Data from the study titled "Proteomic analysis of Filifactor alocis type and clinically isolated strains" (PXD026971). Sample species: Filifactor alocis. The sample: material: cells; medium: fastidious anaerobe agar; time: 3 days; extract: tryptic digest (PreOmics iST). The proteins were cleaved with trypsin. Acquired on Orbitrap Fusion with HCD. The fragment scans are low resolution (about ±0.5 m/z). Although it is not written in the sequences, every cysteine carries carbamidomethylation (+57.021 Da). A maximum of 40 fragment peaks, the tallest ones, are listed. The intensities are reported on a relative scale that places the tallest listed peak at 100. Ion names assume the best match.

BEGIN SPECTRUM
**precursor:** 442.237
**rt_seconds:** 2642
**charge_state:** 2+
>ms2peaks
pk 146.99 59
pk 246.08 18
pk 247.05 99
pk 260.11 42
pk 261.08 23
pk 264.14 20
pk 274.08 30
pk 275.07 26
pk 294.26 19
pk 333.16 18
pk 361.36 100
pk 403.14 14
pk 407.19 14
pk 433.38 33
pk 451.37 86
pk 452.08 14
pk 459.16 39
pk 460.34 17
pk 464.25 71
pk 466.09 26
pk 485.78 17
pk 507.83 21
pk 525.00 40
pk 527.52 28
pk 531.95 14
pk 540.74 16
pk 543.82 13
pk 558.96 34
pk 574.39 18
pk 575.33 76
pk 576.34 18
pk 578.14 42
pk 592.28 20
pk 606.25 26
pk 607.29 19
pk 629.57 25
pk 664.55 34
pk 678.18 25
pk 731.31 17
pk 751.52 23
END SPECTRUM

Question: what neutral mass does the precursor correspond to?
The calculation (m/z − 1.00728) × 2 returns 882.459 Da.

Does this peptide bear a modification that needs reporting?
No.

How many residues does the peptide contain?
It has 7 residues.

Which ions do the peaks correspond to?
* 146.99 = y1
* 260.11 = y2
* 407.19 = y3
* 464.25 = y4
* 592.28 = y5
* 274.08 = b2-H2O
* 403.14 = b3-NH3
* 459.16 = b4-H2O
* 606.25 = b5-H2O
* 264.14 = a2
* 433.38 = parent-H2O++

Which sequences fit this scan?
QYQGFLK
Probability: 0.99
Close rivals: none close

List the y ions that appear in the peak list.
y1, y2, y3, y4 and y5.

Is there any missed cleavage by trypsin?
The peptide contains none.

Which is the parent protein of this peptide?
Protein translocase subunit SecY (secY, D6GQ52), residues 417 to 423.